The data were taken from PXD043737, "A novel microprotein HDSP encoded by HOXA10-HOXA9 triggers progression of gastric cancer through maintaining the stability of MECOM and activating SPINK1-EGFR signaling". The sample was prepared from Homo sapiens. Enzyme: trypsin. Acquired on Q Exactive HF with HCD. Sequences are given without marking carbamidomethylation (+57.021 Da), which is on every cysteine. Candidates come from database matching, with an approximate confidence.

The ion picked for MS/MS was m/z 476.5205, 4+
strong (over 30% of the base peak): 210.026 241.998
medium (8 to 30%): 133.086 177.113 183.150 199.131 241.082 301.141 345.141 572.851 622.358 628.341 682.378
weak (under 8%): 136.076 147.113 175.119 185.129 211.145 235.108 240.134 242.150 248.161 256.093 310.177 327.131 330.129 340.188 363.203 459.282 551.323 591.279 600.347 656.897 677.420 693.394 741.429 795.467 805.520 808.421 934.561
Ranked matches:
1. VN(+0.98)SAAFPAPIEKTISKTK [0.80]
Observed mass: 1902.053 Da
Assignments: 147.113: y1, 248.161: y2, 677.420: y6, 805.520: y7, 934.561: y8, 572.851: y10^2, 656.897: y12^2, 591.279: b6